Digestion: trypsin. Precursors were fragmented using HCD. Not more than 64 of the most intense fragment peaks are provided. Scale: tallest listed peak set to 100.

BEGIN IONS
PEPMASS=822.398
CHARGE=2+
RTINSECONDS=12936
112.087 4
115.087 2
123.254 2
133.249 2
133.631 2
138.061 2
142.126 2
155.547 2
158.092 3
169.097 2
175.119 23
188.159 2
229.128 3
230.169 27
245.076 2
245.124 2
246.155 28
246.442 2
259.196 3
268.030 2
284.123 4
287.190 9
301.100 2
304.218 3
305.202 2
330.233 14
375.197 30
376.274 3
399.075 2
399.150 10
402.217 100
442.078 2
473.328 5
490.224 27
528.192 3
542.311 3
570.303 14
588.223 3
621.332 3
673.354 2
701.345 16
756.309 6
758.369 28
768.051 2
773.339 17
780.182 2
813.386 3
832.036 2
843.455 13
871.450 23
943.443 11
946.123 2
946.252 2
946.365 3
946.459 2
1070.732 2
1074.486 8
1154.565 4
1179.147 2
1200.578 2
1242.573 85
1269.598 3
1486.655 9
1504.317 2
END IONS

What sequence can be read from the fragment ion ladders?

Given a precursor m/z of 822.398 and a charge of 2+, the neutral mass equals 1642.781 Da.

From a start of water plus a proton (19.018), the y ions read from the C-terminal end:
y1 175.119: +156.101 = R
y2 246.155: +71.036 = A
y3 375.197: +129.042 = E
y4 490.224: +115.027 = D
y(n) 773.339: +283.115 = tentatively P + W, order unknown
y(n) 943.443: +170.104 = tentatively A + V, or G + L/I, order unknown
y(n) 1074.486: +131.043 = M
y(n) 1242.573: +168.087 = tentatively A + P, order unknown
Difference between MH+ and the last y ion: 401.22 = tentatively D + G, after taking off the terminal +229.16, order unknown

b ions read from the N-terminal end; the starting point is a proton (1.007):
b1 287.190: +286.183 = G with the terminal +229.16
b2 402.217: +115.027 = D
b4 570.303: +168.086 = tentatively A + P, order unknown
b5 701.345: +131.042 = M
b6 758.369: +57.024 = G
b7 871.450: +113.081 = L/I
b(n) 1154.565: +283.115 = tentatively P + W, order unknown
b(n) 1269.598: +115.033 = D
Delta (MH+ - H2O - last b): 356.18 = a gap, not read here

Reading, N- to C-terminus: (+229.16)-GD{168.086}MGL{283.115}DEAR (unresolved stretches are given as masses). L stands for leucine or isoleucine, which have the same mass.

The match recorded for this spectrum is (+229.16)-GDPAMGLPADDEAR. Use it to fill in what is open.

The gap of 168.086 is PA, calculated 168.090.
The gap of 283.115 is PAD, calculated 283.117.
The whole peptide comes to 1642.782 Da, against 1642.781 measured.

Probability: 99%
Annotated peaks: [(112.087, "imm. R-NH3"), (158.092, "y1-NH3"), (169.097, "internal-PA"), (175.119, "y1"), (229.128, "y2-NH3"), (230.169, "tag ion"), (245.076, "internal-DE"), (246.155, "y2"), (259.196, "a1"), (284.123, "internal-DPA"), (287.190, "b1"), (375.197, "y3"), (399.150, "internal-PADD"), (402.217, "b2"), (490.224, "y4"), (528.192, "internal-PADDE"), (542.311, "a4"), (570.303, "b4"), (588.223, "y5-NH3"), (673.354, "a5"), (701.345, "b5"), (756.309, "y7-NH3"), (758.369, "b6"), (773.339, "y7"), (813.386, "parent-H2O(2+)"), (843.455, "a7"), (871.450, "b7"), (943.443, "y9"), (1074.486, "y10"), (1154.565, "b10"), (1242.573, "y12"), (1269.598, "b11")]